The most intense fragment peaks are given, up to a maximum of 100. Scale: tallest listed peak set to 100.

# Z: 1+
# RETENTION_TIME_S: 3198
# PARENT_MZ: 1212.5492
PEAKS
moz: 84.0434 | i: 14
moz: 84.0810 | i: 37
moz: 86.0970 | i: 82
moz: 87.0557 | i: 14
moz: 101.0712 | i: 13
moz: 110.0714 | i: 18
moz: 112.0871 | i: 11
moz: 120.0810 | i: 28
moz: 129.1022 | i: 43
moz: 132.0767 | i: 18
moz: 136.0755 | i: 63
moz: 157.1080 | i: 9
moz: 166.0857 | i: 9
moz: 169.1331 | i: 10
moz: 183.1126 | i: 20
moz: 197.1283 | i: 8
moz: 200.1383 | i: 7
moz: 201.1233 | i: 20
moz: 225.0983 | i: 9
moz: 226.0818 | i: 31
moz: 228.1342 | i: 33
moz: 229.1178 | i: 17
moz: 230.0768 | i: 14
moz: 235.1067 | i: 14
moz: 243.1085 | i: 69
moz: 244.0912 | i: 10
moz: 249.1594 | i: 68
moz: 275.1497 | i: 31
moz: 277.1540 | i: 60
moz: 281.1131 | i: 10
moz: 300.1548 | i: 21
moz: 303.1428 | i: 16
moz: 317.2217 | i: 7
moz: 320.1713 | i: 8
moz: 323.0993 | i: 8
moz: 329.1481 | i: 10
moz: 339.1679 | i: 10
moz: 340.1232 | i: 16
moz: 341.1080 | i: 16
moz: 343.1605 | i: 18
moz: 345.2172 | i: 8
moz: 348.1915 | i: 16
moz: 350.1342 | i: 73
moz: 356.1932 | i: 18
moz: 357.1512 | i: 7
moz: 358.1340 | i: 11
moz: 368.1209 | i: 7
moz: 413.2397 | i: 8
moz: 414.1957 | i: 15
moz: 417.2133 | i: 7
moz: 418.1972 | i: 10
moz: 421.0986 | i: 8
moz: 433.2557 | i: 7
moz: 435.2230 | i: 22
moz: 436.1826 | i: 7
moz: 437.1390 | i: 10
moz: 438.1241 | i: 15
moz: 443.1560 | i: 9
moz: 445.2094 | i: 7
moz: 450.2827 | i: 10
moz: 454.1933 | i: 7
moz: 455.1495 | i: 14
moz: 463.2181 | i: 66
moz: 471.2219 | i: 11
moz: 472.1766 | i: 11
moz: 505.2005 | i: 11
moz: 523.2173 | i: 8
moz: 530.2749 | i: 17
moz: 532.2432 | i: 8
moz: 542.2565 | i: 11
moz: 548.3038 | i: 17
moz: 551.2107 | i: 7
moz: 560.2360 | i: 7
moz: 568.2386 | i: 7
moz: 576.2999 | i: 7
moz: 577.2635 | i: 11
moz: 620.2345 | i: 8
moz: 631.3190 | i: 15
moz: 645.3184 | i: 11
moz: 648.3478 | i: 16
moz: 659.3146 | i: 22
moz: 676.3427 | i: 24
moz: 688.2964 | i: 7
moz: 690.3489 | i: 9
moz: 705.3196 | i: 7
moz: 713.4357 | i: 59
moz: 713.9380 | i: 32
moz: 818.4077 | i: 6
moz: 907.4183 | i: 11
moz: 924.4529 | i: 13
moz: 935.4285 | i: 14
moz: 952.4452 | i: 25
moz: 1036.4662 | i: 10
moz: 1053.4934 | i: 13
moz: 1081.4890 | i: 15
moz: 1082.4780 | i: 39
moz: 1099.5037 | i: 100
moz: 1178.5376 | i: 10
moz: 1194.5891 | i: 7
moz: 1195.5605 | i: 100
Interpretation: IYADLNQNDF
Chance of being right: 99%
Not ruled out: -
Mods: none; Formula: C54H77N13O19; Precursor error: -3.3 ppm; Matched intensity: 36%; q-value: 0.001; Protein: Fatty acyl-CoA reductase 2 (FAR2, Q96K12); Precursor neutral mass: 1211.542 Da
Annotation:
84.0434	Imm-Q-NH3
86.0970	Imm-L/I
87.0557	Imm-N
101.0712	Imm-Q
120.0810	Imm-F
136.0755	Imm-Y
166.0857	y1
249.1594	a2
277.1540	b2
281.1131	y2
300.1548	ADL internal
343.1605	DLN internal
348.1915	b3
350.1342	YAD internal
356.1932	LNQ internal
357.1512	NQN internal
358.1340	QND internal
414.1957	ADLN internal
435.2230	a4
463.2181	b4
471.2219	DLNQ internal
472.1766	NQND internal
505.2005	y4-H2O
523.2173	y4
548.3038	a5
576.2999	b5
620.2345	y5-NH3
690.3489	b6
818.4077	b7
Likely co-fragmented peptide: RYLNEFEEL (1+, m/z 1212.59): b2 320.1713, b3 433.2557, b5 676.3427, b7 952.4452, b8 1081.4890

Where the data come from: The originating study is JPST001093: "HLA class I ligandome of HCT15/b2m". Taxon: Homo sapiens. The peptides under study were measured in the absence of a protease digestion step. Measured on Q Exactive.